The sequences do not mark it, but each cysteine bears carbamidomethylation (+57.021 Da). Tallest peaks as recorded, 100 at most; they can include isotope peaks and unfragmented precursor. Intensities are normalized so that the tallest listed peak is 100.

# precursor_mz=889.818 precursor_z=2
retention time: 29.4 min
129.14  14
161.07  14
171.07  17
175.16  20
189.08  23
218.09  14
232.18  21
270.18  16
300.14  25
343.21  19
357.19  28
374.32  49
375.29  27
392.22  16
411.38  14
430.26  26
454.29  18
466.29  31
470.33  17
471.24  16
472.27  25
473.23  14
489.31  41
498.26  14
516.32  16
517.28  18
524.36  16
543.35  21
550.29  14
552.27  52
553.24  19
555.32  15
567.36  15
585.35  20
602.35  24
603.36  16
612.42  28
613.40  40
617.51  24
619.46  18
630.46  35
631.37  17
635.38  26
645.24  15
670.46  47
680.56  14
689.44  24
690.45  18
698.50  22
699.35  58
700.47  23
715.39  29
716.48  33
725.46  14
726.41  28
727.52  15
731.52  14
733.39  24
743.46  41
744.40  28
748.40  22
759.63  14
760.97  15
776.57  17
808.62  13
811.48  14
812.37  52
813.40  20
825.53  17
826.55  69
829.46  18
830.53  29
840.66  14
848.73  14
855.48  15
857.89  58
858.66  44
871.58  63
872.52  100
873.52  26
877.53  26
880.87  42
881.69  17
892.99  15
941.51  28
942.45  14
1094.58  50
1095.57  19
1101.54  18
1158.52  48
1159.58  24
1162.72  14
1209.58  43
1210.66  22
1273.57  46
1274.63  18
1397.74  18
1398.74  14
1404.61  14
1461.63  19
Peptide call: TSEGMDGCELM(ox)CCGR
ID confidence: high
PTMs: oxidation on M11; Formula: C64H107N21O28S5; Monoisotopic mass: 1777.6198 Da; Intensity explained: 32%; Backbone bonds with an ion: 13 of 14; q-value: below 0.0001
Ions assigned: b2-H2O (171.07) | y1 (175.16) | b2 (189.08) | y2 (232.18) | b3-H2O (300.14) | b4-H2O (357.19) | y3-H2O (374.32) | b4 (375.29) | y3 (392.22) | y4 (552.27) | y4 isotope (553.24) | y5 (699.35) | y5 isotope (700.47) | y12 2+ (731.52) | y6 (812.37) | y6 isotope (813.40) | precursor-H2O 2+ (880.87) | y7 (941.51) | y7 isotope (942.45) | y8 (1101.54) | y9 (1158.52) | y9 isotope (1159.58) | b11-H2O (1209.58) | b11-H2O isotope (1210.66) | y10 (1273.57) | y10 isotope (1274.63) | y11 (1404.61) | y12 (1461.63)

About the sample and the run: The proteins underwent trypsin digestion. The mass spectrometer used for acquisition was Orbitrap Eclipse. Fragment m/z values are accurate only to about 0.5.